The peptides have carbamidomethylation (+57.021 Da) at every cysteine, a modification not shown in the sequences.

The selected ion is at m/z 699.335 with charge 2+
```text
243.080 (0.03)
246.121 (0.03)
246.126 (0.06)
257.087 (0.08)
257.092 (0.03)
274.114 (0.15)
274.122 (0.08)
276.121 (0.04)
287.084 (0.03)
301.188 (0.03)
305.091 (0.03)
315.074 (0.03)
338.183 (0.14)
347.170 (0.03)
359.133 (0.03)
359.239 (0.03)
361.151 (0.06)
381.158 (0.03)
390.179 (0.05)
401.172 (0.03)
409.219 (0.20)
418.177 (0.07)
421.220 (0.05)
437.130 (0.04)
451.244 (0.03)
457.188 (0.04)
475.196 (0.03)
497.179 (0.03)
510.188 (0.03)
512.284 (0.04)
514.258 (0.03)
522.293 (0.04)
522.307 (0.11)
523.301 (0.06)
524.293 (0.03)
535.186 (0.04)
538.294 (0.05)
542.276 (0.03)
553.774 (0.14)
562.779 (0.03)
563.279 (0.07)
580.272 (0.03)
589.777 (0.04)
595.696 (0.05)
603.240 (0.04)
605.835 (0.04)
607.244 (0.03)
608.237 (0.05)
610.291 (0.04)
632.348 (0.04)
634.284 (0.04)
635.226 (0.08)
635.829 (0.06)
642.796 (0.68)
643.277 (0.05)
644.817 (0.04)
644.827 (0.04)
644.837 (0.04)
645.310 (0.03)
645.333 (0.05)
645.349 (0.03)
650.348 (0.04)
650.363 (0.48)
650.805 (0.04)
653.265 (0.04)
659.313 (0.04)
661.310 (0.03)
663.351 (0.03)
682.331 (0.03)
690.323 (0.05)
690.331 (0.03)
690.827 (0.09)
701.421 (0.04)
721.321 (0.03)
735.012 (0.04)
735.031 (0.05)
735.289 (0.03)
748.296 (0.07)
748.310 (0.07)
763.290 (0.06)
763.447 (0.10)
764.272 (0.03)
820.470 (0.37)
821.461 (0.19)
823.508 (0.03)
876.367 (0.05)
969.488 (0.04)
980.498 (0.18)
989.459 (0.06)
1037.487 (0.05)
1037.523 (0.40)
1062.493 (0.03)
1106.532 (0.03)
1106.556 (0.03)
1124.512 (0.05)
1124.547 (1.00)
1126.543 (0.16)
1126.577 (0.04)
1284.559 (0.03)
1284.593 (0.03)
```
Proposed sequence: LCSGCGIQLAYR, 99%
Modifications: only the fixed ones
Formula: C58H96N18O18S2
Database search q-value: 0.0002
Precursor neutral mass: 1396.655 Da
Peak annotations: 246.126 = a2; 274.122 = b2; 305.091 = internal CSG; 338.183 = y2; 361.151 = b3; 390.179 = a4; 409.219 = y3; 418.177 = b4; 522.307 = y4; 553.774 = y10-H2O++; 562.779 = y10++; 634.284 = y11-NH3++; 635.226 = b6; 642.796 = y11++; 650.363 = y5; 690.331 = precursor-H2O++; 690.827 = precursor-NH3++; 748.310 = b7; 763.447 = y6; 820.470 = y7; 876.367 = b8; 980.498 = y8; 989.459 = b9; 1037.523 = y9; 1106.532 = y10-H2O; 1124.547 = y10; 1284.593 = y11

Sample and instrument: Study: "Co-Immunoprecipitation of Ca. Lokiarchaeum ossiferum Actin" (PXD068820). The sample is from Candidatus Lokiarchaeum ossiferum. Sample details: material: formaldehyde-crosslinked cell lysate; treatment: IgG beads (control); extract: immunoprecipitation, on-bead digest. The digest was prepared with trypsin. Instrument of acquisition: timsTOF HT.